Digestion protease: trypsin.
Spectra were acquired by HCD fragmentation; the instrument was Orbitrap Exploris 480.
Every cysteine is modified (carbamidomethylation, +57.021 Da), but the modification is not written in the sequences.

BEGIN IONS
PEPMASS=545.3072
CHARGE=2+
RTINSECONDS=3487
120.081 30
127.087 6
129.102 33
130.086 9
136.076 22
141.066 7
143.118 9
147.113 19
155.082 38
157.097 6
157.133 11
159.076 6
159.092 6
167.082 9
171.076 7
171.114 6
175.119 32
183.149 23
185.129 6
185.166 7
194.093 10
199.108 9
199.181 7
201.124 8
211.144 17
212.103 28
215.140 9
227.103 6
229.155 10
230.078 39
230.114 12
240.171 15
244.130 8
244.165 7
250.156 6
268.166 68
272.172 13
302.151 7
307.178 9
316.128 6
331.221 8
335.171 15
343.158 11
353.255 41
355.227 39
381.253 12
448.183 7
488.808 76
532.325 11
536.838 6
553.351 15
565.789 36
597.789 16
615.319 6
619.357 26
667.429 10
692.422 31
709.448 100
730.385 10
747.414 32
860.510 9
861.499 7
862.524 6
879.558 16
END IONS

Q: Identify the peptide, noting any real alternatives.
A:
1. ASALQSPIFR 0.99

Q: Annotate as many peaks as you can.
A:
Imm-F 120.081
b2-18 141.066
b2 159.076
y1 175.119
b3-18 212.103
b3 230.114
y4 532.325
y5 619.357
y6-17 730.385
y6 747.414

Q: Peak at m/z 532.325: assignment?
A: The peak at m/z 532.325 is assigned to y4, which represents the last 4 residues (PIFR), charge 1+.

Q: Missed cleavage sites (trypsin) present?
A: The peptide contains none.

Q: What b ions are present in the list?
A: b2 and b3.

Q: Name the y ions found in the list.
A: y1, y4, y5 and y6.